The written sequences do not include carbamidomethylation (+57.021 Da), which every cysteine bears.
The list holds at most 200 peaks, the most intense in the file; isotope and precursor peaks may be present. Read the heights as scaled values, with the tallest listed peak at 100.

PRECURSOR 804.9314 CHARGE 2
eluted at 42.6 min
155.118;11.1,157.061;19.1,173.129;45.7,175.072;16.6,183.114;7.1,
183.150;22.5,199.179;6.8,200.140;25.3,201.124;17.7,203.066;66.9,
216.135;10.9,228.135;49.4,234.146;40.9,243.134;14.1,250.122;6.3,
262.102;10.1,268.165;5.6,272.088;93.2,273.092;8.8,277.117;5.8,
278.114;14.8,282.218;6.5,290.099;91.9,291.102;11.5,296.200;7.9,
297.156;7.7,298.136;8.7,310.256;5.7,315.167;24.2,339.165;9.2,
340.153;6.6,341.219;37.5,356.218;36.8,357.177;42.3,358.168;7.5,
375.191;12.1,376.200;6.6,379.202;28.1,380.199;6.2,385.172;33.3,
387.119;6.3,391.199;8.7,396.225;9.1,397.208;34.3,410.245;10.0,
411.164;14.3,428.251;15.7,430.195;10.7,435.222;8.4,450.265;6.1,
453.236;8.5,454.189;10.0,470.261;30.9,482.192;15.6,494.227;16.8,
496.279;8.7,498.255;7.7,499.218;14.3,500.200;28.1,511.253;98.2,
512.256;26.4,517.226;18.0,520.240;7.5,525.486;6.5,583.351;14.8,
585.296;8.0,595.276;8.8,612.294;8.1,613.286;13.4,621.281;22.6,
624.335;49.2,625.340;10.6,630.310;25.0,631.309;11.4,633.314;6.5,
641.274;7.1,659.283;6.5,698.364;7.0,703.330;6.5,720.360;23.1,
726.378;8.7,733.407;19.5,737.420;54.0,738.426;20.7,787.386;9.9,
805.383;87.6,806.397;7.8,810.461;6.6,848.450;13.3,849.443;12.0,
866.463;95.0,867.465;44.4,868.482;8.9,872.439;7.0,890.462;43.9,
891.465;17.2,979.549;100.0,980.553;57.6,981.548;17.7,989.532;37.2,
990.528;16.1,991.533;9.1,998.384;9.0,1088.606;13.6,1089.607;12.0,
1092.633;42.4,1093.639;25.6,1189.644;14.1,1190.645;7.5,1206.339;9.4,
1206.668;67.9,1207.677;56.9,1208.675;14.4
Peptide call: SDSINLLELINYSK [almost certain]
PTMs: none
Molecular formula: C71H117N17O25
Intensity explained: 69%
Bonds covered: 11 of 13
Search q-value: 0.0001
Observed mass: 1607.848 Da
Order not fixed by the main ion series: S1-D2, S13-K14
Assignments:
m/z 234.146: y2
m/z 397.208: y3
m/z 511.253: y4
m/z 624.335: y5
m/z 737.420: y6
m/z 866.463: y7
m/z 979.549: y8
m/z 1092.633: y9
m/z 1206.668: y10
m/z 203.066: b2
m/z 290.099: b3
m/z 517.226: b5
m/z 630.310: b6
m/z 872.439: b8
m/z 216.135: y2-H2O
m/z 379.202: y3-H2O
m/z 494.227: y4-NH3
m/z 848.450: y7-H2O
m/z 1189.644: y10-NH3
m/z 272.088: b3-H2O
m/z 385.172: b4-H2O
m/z 499.218: b5-H2O
m/z 500.200: b5-NH3
m/z 612.294: b6-H2O
m/z 613.286: b6-NH3
m/z 175.072: a2
m/z 262.102: a3
m/z 173.129: SI-CO internal
m/z 183.114: SI-H2O internal
m/z 200.140: IN-CO internal
m/z 201.124: SI internal
m/z 228.135: IN internal
m/z 243.134: LE internal
m/z 278.114: NY internal
m/z 297.156: SIN-H2O internal
m/z 315.167: SIN internal
m/z 341.219: INL internal
m/z 356.218: LLE internal
m/z 391.199: INY internal
m/z 428.251: SINL internal
m/z 430.195: DSIN internal
m/z 470.261: NLLE internal
m/z 273.092: b3-H2O isotope
m/z 291.102: b3 isotope
m/z 512.256: y4 isotope
m/z 625.340: y5 isotope
m/z 631.309: b6 isotope
m/z 738.426: y6 isotope
m/z 867.465: y7 isotope
m/z 980.553: y8 isotope
m/z 1093.639: y9 isotope
m/z 1190.645: y10-NH3 isotope
m/z 1207.677: y10 isotope
m/z 1208.675: y10 2nd isotope

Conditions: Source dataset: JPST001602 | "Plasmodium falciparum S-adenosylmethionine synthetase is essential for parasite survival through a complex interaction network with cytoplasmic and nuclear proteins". Conditions of this sample: organism: Plasmodium falciparum; strain: NF54; extract: streptavidin pull-down of biotinylated proteins; method: nanoLC-MS/MS Orbitrap Exploris 480 DDA positive mode. Enzyme used for proteolysis: trypsin. Fragmentation mode: HCD.